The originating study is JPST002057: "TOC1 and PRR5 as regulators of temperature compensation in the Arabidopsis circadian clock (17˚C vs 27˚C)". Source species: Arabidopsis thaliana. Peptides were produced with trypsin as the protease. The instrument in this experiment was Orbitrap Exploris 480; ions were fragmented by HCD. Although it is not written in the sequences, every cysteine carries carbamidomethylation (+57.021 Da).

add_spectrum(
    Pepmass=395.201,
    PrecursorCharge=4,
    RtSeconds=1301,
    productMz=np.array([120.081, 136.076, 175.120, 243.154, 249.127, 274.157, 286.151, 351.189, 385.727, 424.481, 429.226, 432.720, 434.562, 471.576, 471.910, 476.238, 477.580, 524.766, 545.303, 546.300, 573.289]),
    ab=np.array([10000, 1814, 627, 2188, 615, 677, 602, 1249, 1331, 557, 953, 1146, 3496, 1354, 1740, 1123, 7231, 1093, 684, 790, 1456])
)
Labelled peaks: 175.120 [y1+] | 243.154 [y4++] | 351.189 [y6++] | 432.720 [y7++] | 476.238 [y8++] | 524.766 [y9++] | 573.289 [y10++] | 434.562 [y11+++] | 477.580 [y12+++] | 249.127 [a2+] | 286.151 [internal ER] | 120.081 [imm F] | 136.076 [imm Y]
Call: FERPPSYSEGRPR
Match confidence: 99%
Mods: none; Share of listed intensity explained: 80%; Cleavages seen: 9 of 12; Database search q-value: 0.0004; Precursor neutral mass: 1576.775 Da